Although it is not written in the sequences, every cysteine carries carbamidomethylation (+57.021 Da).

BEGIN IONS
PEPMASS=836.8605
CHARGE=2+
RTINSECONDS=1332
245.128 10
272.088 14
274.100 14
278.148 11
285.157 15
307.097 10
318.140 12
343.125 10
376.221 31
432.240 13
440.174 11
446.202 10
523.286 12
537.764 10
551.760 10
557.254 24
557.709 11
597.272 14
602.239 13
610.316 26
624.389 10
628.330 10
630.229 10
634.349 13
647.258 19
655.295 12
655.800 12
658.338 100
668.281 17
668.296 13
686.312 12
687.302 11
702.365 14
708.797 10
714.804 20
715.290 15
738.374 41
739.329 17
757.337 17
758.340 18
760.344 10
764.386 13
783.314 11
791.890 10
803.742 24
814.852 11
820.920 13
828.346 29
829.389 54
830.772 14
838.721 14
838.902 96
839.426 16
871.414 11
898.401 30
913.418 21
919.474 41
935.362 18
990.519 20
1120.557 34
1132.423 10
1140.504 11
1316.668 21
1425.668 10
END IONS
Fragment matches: b_2 (245.13) | y_3 (376.22) | y_4 (523.29) | y_5 (610.32) | b_5-NH3 (630.23) | b_5 (647.26) | y_12^2 (714.80) | y_7 (738.37) | prec-NH3^2 (828.35) | y_8 (898.40) | b_10-H2O (1132.42) | y_10 (1140.50)
Match: PFQCNQCGASFTQK (confidence 0.99)
Mods: only the fixed ones; Formula: C70H105N21O23S2; Calculated mass: 1671.7134 Da; Precursor error: -4.1 ppm; Intensity explained: 20%; Precursor neutral mass: 1671.706 Da; Order taken from the database: P1-F2, Q3-C4, G8-A9, T12-K14

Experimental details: In terms of species, the sample is from Homo sapiens. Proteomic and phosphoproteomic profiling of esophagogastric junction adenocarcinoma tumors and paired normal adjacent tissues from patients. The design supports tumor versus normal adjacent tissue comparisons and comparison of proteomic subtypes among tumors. Conditions of this sample: material: esophagogastric junction tissue. The proteins were cleaved with trypsin. MS/MS acquired on autoflex.